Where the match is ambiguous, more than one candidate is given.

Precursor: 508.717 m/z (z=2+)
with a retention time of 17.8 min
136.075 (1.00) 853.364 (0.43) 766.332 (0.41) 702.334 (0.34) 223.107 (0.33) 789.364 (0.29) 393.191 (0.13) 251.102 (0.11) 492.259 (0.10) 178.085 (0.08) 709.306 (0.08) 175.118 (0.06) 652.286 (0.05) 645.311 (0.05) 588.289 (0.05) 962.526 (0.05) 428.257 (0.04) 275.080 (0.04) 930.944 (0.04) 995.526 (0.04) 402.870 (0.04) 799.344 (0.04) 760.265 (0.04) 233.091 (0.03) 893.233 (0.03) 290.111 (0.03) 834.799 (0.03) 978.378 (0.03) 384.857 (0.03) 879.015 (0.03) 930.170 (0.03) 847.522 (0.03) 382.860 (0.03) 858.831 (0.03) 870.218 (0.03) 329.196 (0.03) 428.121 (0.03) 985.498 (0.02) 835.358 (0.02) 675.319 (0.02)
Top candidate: YSGGC[Carbamidomethyl]VAM[Oxidation]R
Certainty: 0.99
Mods: carbamidomethylation on C5 and oxidation on M8; Calculated mass: 1015.4215 Da; Intensity explained: 82%; Protein match: Secretory phospholipase A2 receptor (PLA2R1, Q13018); Position in protein: 613-621; Organism: Homo sapiens; Observed mass: 1015.419 Da
Peaks accounted for:
imm Y: 136.075
y1+: 175.118
a2+: 223.107
b2-H2O+: 233.091
b2+: 251.102
internal GGC[Carbamidomethyl]: 275.080
b3-H2O+: 290.111
y3+: 393.191
y4+: 492.259
y5-CH4SO+: 588.289
y6-CH4SO+: 645.311
y5+: 652.286
y7-CH4SO+: 702.334
y6+: 709.306
y7+: 766.332
y8-CH4SO+: 789.364
y8-H2O+: 835.358
y8+: 853.364

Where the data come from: Origin (species): Homo sapiens. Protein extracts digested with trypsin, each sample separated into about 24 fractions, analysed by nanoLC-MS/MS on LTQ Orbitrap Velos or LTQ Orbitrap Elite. Cleaved with trypsin. Dissociation method: HCD.